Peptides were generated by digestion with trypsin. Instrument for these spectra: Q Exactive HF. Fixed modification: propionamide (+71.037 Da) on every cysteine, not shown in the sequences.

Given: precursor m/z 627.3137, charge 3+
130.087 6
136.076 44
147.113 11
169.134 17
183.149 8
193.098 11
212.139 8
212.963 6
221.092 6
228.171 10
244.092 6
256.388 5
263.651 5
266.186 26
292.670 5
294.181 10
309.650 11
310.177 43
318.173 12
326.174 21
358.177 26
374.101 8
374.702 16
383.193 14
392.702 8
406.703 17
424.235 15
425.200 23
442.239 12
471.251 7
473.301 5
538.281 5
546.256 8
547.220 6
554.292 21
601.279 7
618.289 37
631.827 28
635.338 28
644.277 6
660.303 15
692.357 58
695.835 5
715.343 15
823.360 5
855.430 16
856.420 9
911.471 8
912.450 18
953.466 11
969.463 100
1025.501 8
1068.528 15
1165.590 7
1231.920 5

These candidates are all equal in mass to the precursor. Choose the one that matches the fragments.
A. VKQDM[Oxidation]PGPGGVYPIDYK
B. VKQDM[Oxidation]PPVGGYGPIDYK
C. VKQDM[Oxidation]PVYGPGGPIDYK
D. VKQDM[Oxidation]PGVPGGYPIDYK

Pick B, VKQDM[Oxidation]PPVGGYGPIDYK.

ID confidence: confident, 99%
Annotation: 969.463 = y9 | 692.357 = y6 | 136.076 = immonium Y | 310.177 = y2 | 618.289 = b5 | 635.338 = y5 | 631.827 = y12²⁺ | 358.177 = b6²⁺ | 425.200 = y3 | 554.292 = b5-CH4SO | 912.450 = y8 | 406.703 = b7²⁺ | 855.430 = y7 | 715.343 = b6 | 1068.528 = y10 | 383.193 = int(GPID) | 318.173 = y5²⁺ | 147.113 = y1 | 193.098 = int(GY-CO) | 309.650 = b5²⁺ | 228.171 = b2 | 294.181 = int(PPV) | 1025.501 = b10 | 911.471 = b8 | 1165.590 = y11 | 471.251 = b4 | 130.087 = y1-NH3 | 221.092 = int(GY) | 244.092 = int(QD) | 538.281 = y4